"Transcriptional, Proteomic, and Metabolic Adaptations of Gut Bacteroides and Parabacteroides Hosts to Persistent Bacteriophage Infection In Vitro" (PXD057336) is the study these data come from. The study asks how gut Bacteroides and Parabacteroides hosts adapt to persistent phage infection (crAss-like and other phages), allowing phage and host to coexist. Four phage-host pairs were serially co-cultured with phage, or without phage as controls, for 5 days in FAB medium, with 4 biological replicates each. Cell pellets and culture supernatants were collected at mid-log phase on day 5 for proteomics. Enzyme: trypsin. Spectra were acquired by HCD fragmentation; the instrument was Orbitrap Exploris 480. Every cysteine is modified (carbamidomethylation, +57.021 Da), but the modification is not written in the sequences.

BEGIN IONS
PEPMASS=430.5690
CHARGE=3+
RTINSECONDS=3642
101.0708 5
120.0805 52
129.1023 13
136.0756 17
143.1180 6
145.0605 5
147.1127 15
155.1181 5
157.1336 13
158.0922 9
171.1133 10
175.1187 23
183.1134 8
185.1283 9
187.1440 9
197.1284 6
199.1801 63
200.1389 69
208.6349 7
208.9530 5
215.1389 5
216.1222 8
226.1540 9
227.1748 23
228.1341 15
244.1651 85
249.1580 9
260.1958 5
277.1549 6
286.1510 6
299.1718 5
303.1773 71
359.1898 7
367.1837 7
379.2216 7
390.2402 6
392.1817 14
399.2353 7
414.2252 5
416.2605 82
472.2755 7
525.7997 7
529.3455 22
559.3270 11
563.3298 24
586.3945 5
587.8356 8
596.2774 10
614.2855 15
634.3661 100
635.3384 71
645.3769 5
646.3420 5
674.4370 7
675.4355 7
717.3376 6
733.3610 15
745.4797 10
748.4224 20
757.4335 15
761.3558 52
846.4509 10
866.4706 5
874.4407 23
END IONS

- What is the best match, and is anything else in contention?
  N[Deamidated]GSRPTFLLGAR
How sure: 0.99
Alternatives: none in contention

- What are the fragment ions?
  416.2605	y4
303.1773	y3
761.3558	b7
120.0805	immonium F
175.1187	y1
874.4407	b8
529.3455	y5
614.2855	b6
733.3610	a7
559.3270	y10²⁺
596.2774	b6-H2O
846.4509	a8
158.0922	y1-NH3
587.8356	y11²⁺
399.2353	y4-NH3
208.6349	y4²⁺
286.1510	y3-NH3
145.0605	a2